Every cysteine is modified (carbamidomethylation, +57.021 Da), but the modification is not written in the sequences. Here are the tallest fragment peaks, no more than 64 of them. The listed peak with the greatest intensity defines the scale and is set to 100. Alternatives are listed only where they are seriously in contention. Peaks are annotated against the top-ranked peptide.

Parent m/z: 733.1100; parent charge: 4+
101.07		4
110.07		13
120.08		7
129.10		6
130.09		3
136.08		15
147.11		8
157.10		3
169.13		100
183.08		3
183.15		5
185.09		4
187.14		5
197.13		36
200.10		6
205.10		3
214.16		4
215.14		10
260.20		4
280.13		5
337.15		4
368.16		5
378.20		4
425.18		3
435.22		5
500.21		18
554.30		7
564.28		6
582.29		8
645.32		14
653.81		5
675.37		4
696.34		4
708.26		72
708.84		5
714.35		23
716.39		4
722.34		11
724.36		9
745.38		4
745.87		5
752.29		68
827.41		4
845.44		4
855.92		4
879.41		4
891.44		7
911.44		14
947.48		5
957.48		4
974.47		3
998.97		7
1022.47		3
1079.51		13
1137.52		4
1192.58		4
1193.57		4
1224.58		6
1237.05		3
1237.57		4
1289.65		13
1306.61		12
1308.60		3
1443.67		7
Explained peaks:
101.07: Imm-Q
110.07: Imm-H
129.10: y1-H2O
130.09: y1-NH3
136.08: Imm-Y
147.11: y1
169.13: a2
197.13: b2
260.20: y2
645.32: y12²⁺
675.37: y6
879.41: y16-H2O²⁺
891.44: y8
911.44: y24³⁺
1079.51: y10
1192.58: y11
1289.65: y12
Best candidate: PVPSYIQRPDYADHPLGMSESEQALK selected as M+1
Chance of being right: 0.50
Could also be: PVPSYIQ[Deamidated]RPDYADHPLGMSESEQALK - 0.40
Protein: Methionine aminopeptidase 1 (METAP1, P53582)
Protein positions: 98-123

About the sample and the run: Species: Homo sapiens. Conditions of this sample: strain: MCF7; material: cell line. Peptides were produced with trypsin as the protease. Fragment ions were generated by HCD.